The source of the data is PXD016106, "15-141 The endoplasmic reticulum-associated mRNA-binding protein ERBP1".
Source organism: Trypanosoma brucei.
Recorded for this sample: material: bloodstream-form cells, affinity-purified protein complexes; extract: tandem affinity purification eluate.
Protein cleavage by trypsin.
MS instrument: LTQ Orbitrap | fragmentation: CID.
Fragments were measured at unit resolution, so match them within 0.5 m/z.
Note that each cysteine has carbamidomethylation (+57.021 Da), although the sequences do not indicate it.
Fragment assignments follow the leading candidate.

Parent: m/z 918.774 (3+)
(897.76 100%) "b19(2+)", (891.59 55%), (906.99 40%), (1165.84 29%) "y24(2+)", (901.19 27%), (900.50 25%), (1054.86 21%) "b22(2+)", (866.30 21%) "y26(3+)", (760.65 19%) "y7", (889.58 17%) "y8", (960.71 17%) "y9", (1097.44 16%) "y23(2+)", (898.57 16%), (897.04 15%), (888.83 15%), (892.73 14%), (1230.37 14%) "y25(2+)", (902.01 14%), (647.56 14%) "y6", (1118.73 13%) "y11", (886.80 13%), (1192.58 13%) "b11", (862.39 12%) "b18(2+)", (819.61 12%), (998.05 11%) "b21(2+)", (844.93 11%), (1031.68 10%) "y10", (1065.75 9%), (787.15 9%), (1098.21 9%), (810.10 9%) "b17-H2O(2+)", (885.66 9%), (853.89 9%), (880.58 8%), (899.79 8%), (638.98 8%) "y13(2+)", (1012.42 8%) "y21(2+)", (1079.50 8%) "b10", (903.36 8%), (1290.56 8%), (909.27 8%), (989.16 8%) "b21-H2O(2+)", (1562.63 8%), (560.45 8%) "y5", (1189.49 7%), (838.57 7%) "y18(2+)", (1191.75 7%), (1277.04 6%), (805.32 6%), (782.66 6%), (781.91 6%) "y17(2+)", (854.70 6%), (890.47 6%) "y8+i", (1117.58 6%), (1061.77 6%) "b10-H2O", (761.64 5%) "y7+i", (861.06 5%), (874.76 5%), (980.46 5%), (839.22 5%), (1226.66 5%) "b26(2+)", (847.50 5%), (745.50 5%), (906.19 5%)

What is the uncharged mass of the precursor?
Subtract 1.00728 from the m/z and multiply the result by 3: 2753.300 Da.

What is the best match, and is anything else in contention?
GTHEHGLM[Oxidation]SIIGGGDSASAAELSGEAKR
How sure: high, 99%

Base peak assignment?
At m/z 897.76: b19(2+), corresponding to the first 19 residues (GTHEHGLMSIIGGGDSASA), charge 2+.